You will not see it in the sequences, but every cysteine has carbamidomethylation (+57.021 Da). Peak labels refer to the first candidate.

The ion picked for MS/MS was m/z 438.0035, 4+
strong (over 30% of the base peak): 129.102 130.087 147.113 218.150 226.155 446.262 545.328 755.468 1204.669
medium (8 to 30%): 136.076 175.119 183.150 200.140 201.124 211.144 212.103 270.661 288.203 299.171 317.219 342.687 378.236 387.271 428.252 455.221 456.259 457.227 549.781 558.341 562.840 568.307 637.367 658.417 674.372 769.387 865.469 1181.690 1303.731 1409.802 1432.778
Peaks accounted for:
y1-H2O+ 129.102
y1-NH3+ 130.087
y1+ 147.113
internal-PL-CO 183.150
y2-H2O+ 200.140
y2-NH3+ 201.124
internal-PL 211.144
b2+ 212.103
y2+ 218.150
internal-PK 226.155
y3+ 317.219
y7++ 378.236
y4-H2O+ 428.252
y4+ 446.262
b4+ 455.221
y5+ 545.328
y11++ 562.840
b5+ 568.307
y6+ 658.417
y7+ 755.468
b8+ 769.387
y12+ 1181.690
b12+ 1204.669
b13+ 1303.731
y14+ 1409.802
b14+ 1432.778
Candidate: PNKDLGSGPKPLVEVAK (confidence 99%)
Mods: none | Elemental formula: C78H133N21O24 | Mass error: +0.9 ppm | Matched intensity: 77% | Source protein: Uncharacterized protein (SMACR_05340, A0A8S8ZSR6) | Residues: 317-333 | Protein's organism: Sordaria macrospora | Measured neutral mass: 1747.985 Da | Termini: one end was not made by the enzyme

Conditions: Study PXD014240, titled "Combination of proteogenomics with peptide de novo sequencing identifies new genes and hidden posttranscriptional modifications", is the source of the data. Source organism: Sordaria macrospora. Sample details: strain: R19027 (wild type); genotype: wild type; genome: PRJNA391581; material: mycelium; time: 7 days; medium: BMM liquid medium; method: trypsin digestion, pH 8. Peptides were generated by digestion with trypsin.